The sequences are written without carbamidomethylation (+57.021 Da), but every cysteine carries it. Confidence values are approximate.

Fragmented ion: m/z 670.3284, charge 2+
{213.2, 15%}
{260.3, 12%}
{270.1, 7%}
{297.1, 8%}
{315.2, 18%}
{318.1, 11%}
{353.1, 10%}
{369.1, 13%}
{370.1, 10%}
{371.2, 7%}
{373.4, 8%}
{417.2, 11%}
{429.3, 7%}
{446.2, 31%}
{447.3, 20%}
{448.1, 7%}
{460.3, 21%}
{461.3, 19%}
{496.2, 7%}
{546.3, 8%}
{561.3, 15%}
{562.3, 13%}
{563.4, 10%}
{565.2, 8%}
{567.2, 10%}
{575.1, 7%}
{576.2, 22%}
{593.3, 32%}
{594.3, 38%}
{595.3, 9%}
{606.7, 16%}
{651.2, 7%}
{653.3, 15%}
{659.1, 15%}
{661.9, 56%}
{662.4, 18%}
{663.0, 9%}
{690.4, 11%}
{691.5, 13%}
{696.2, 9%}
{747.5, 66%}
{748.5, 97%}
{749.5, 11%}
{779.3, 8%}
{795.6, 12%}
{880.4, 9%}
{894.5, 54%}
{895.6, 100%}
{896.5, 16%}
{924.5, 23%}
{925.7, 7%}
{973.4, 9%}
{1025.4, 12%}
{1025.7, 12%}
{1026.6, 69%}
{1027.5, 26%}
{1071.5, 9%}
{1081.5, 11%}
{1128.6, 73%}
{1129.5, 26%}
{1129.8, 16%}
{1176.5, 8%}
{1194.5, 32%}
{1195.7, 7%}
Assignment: GAGEMFGETSLLK
Confidence in the match: confident, 99%
Monoisotopic mass: 1338.6490 Da
Bonds covered: 8 of 12
Protein: cGMP-dependent protein kinase (AB1Y20_012674, A0AB34ILH4)
Location: 486-498
Neutral mass: 1338.642 Da
Identified fragments: y2 = 260.3 | b4-H2O = 297.1 | b4 = 315.2 | y3 = 373.4 | b5 = 446.2 | y4 = 460.3 | y5 = 561.3 | a6 = 565.2 | b6-H2O = 575.1 | b6 = 593.3 | y6 = 690.4 | y7 = 747.5 | b8 = 779.3 | b9 = 880.4 | y8 = 894.5 | b12-NH3 = 1176.5

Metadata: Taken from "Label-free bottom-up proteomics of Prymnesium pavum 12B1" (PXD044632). The biological source of the sample is Prymnesium parvum. Conditions of this sample: strain: 12B1; material: lyophilized cell pellet; extract: tryptic peptides (urea/SDS lysate). Protein digestion was performed with trypsin. Acquisition: CID on Orbitrap Fusion. Fragment m/z values are accurate only to about 0.5.